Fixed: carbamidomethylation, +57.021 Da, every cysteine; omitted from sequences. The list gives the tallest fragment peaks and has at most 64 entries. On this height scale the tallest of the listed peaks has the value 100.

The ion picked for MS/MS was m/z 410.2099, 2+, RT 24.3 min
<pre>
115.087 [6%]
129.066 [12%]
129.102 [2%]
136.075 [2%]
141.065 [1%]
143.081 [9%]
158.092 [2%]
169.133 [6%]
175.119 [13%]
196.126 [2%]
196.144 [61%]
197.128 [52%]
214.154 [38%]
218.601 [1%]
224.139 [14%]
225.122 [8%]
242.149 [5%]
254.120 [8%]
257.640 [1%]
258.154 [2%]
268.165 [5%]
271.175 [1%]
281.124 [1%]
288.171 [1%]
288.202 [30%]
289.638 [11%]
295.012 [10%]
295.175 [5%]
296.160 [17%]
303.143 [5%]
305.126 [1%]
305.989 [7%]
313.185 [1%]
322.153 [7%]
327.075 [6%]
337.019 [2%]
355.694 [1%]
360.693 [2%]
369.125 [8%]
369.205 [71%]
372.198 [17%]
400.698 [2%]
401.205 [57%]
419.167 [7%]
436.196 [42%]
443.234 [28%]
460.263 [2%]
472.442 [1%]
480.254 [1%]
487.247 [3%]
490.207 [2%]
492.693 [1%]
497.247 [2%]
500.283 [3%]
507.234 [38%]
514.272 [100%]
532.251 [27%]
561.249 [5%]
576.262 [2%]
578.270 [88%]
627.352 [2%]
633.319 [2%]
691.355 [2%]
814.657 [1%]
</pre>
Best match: QIAANM[Oxidation]R (confidence 99%)
Modifications: oxidation on M6
Formula: C32H58N12O11S
Monoisotopic mass: 818.4069 Da
Mass error: -2.0 ppm
Matched intensity: 62%
Bond coverage: 6 of 6
Protein match: ATP-dependent RNA helicase DHX8 (DHX8, Q14562)
Protein positions: 520-526
Species: Homo sapiens
Observed mass: 818.405 Da
Residues whose order the peaks leave open: none
What each peak is: [(115.087, "internal AA-28"), (143.081, "internal AA"), (158.092, "y_1-17"), (175.119, "y_1"), (214.154, "a_2"), (224.139, "b_2-18"), (225.122, "b_2-17"), (242.149, "b_2"), (254.120, "y_4^2"), (257.640, "y_5-64^2"), (258.154, "y_2-64"), (281.124, "y_5-17^2"), (289.638, "y_5^2"), (295.175, "b_3-18"), (296.160, "b_3-17"), (305.126, "y_2-17"), (313.185, "b_3"), (322.153, "y_2"), (372.198, "y_3-64"), (401.205, "precursor-18^2"), (419.167, "y_3-17"), (436.196, "y_3"), (443.234, "y_4-64"), (480.254, "b_5-18"), (490.207, "y_4-17"), (507.234, "y_4"), (514.272, "y_5-64"), (561.249, "y_5-17"), (578.270, "y_5"), (627.352, "y_6-64"), (691.355, "y_6")]

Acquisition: In terms of species, the sample is from Homo sapiens. The digesting enzyme was trypsin. Fragmentation method: HCD.